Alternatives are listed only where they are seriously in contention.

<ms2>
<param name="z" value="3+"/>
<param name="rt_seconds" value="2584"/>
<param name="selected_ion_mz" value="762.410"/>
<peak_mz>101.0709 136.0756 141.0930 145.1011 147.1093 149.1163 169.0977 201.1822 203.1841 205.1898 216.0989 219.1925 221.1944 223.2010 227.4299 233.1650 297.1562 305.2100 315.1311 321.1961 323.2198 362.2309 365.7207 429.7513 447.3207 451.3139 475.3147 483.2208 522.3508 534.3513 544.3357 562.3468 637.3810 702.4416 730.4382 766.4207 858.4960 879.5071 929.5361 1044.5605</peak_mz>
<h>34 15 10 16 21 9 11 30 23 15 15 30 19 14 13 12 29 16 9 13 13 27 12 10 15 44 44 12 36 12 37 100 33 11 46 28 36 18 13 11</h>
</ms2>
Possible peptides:
  [+304.2054]-GLSPAQADSQFLEN[+0.9840]AK[+304.2054], near certain
Elemental formula: C86[13C]14H161N25[15N]2O33
Explained intensity: 70%
Bonds covered: 12 of 15
Observed mass: 2284.208 Da
Order taken from the database: P4-A5, S9-F11
Fragment ions: 451.3139 y1, 522.3508 y2, 637.3810 y3, 766.4207 y4, 879.5071 y5, 362.2309 b1, 475.3147 b2, 562.3468 b3, 730.4382 b5, 858.4960 b6, 929.5361 b7, 1044.5605 b8, 544.3357 b3-H2O, 447.3207 a2, 534.3513 a3, 702.4416 a5, 169.0977 PA internal, 216.0989 SQ internal, 297.1562 PAQ internal, 315.1311 QAD internal, 483.2208 PAQAD internal, 101.0709 imm(Q), 305.2100 intact tag

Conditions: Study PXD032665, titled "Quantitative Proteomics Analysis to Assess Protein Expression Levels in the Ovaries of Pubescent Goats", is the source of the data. The sample was sourced from Capra hircus. The study compares ovarian protein abundance between prepubertal and pubertal goats of an indigenous breed to find proteins linked to puberty onset. Left ovaries from three prepubertal and three pubertal goats were labelled with iTRAQ, pooled and analysed together by LC-MS/MS. Digested with trypsin. MS used: Q Exactive HF.